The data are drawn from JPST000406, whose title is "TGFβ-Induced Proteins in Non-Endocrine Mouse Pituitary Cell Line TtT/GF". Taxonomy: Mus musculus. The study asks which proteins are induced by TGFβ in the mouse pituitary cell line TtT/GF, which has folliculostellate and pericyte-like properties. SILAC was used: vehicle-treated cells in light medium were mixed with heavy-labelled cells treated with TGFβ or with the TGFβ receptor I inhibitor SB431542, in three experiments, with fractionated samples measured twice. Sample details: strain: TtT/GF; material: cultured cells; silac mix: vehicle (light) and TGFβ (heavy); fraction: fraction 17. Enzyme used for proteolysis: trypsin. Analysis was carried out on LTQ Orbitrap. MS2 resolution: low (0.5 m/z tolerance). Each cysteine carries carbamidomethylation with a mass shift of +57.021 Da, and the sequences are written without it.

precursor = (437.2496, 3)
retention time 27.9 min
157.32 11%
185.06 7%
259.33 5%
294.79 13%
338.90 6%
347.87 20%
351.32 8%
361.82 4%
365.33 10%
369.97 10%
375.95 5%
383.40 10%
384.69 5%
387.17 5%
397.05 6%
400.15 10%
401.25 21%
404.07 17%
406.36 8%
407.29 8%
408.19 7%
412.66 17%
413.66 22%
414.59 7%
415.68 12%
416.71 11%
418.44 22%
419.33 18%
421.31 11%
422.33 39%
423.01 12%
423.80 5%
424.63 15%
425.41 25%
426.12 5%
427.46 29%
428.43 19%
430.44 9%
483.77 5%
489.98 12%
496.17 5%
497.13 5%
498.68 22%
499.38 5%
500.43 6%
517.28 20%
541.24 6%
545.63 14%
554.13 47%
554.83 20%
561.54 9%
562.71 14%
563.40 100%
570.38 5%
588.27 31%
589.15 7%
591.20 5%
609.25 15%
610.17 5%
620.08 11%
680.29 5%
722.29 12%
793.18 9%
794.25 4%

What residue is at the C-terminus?
It is lysine (K).

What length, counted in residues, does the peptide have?
It has 12 residues.

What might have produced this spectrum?
ALEHSALAINHK(+6.02)
Confidence: 99%

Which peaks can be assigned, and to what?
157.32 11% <unassigned>
185.06 7% <b_2+>
259.33 5% <unassigned>
294.79 13% <y_5++>
338.90 6% <unassigned>
347.87 20% <unassigned>
351.32 8% <y_6++>
361.82 4% <b_7++>
365.33 10% <unassigned>
369.97 10% <unassigned>
375.95 5% <unassigned>
383.40 10% <unassigned>
384.69 5% <unassigned>
387.17 5% <unassigned>
397.05 6% <b_8++>
400.15 10% <unassigned>
401.25 21% <unassigned>
404.07 17% <y_3+>
406.36 8% <unassigned>
407.29 8% <unassigned>
408.19 7% <unassigned>
412.66 17% <unassigned>
413.66 22% <unassigned>
414.59 7% <unassigned>
415.68 12% <unassigned>
416.71 11% <unassigned>
418.44 22% <unassigned>
419.33 18% <unassigned>
421.31 11% <unassigned>
422.33 39% <unassigned>
423.01 12% <unassigned>
423.80 5% <unassigned>
424.63 15% <unassigned>
425.41 25% <unassigned>
426.12 5% <unassigned>
427.46 29% <unassigned>
428.43 19% <unassigned>
430.44 9% <y_8++>
483.77 5% <unassigned>
489.98 12% <unassigned>
496.17 5% <unassigned>
497.13 5% <unassigned>
498.68 22% <y_9++>
499.38 5% <unassigned>
500.43 6% <unassigned>
517.28 20% <y_4+>
541.24 6% <unassigned>
545.63 14% <unassigned>
554.13 47% <y_10-H2O++>
554.83 20% <unassigned>
561.54 9% <unassigned>
562.71 14% <unassigned>
563.40 100% <y_10++>
570.38 5% <unassigned>
588.27 31% <y_5+>
589.15 7% <y_5+ 13C>
591.20 5% <b_6-H2O+>
609.25 15% <b_6+>
610.17 5% <b_6+ 13C>
620.08 11% <y_11++>
680.29 5% <unassigned>
722.29 12% <b_7+>
793.18 9% <unassigned>
794.25 4% <unassigned>

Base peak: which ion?
Ion: y_10++. m/z: 563.40. Corresponds to the last 10 residues (EHSALAINHK), charge 2+.

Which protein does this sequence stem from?
CTP synthase 1 (Ctps1, P70698), residues 320 to 331; the same sequence is also encoded elsewhere (other genes: 1).

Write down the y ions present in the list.
y3, y4, y5, y6, y8, y9, y10 and y11.